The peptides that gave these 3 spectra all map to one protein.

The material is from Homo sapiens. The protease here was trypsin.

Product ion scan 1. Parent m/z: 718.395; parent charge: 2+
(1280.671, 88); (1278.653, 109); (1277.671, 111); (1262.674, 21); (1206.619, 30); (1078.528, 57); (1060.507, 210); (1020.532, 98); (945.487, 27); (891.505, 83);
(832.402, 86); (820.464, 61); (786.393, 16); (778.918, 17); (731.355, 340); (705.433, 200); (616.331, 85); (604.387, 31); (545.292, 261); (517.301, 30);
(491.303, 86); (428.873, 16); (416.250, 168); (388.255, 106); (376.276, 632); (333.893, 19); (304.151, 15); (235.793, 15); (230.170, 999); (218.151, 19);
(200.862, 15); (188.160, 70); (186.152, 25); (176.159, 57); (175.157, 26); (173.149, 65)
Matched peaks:
mz,ion
230.170,cleaved tag
376.276,y_1
388.255,a_1
416.250,b_1
491.303,y_2
517.301,a_2
545.292,b_2
604.387,y_3
616.331,b_3
705.433,y_4
731.355,b_4
820.464,y_5
832.402,b_5
891.505,y_6
945.487,b_6
1020.532,y_7
1060.507,b_7
Sequence: (tmt)-WEADTLDK(tmt)
Estimated confidence: very strong

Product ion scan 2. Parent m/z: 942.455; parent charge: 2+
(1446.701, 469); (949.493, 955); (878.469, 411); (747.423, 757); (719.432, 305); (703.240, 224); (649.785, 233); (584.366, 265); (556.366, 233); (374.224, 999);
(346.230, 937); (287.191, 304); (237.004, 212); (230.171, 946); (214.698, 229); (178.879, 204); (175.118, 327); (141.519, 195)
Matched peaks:
mz,ion
175.118,y_1
230.171,cleaved tag
287.191,b_1
346.230,a_2
374.224,b_2
556.366,a_4
584.366,b_4
719.432,a_5
747.423,b_5
878.469,b_6
949.493,b_7
Sequence: (tmt)-GSPLYMAPEM(ox)VC(cam)QR
Estimated confidence: very strong

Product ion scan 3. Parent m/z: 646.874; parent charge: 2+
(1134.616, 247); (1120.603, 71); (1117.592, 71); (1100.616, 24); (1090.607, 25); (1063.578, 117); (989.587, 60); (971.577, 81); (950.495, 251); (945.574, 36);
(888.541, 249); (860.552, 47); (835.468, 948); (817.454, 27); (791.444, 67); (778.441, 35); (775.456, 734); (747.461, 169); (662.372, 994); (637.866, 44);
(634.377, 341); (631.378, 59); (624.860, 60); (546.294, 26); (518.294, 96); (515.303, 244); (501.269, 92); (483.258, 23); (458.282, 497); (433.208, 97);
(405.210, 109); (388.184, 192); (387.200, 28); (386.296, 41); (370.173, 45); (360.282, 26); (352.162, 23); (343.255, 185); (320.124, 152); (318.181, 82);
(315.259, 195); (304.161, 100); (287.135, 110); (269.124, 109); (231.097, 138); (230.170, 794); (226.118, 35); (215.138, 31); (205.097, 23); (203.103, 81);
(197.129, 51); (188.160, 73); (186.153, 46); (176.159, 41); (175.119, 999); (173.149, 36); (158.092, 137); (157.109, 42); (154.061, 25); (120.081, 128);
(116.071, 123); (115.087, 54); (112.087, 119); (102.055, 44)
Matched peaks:
mz,ion
102.055,imm. E
112.087,imm. R-NH3
120.081,imm. F
157.109,y_1-H2O
158.092,y_1-NH3
175.119,y_1
197.129,internal LT-H2O
203.103,internal TE-CO
205.097,internal GF
215.138,internal LT
230.170,cleaved tag
231.097,internal TE
287.135,y_2-NH3
304.161,y_2
315.259,a_1
318.181,internal GFI
320.124,internal DGF
343.255,b_1
387.200,y_3-H2O
388.184,y_3-NH3
405.210,y_3
433.208,internal DGFI
458.282,b_2
501.269,y_4-NH3
515.303,b_3
518.294,y_4
631.378,y_5
634.377,a_4
637.866,precursor-H2O(2+)
662.372,b_4
747.461,a_5
775.456,b_5
778.441,y_6
817.454,y_7-H2O
835.468,y_7
888.541,b_6
950.495,y_8
971.577,b_7-H2O
989.587,b_7
1100.616,b_8-H2O
Sequence: (tmt)-LDGFILTER
Estimated confidence: very strong

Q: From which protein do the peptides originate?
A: Serine/threonine-protein kinase ULK3 (ULK3, Q6PHR2).

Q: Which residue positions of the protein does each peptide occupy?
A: LDGFILTER (11-19), GSPLYMAPEMVCQR (175-188), WEADTLDK (451-458).

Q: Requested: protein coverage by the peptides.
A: 31/472 residues (7%).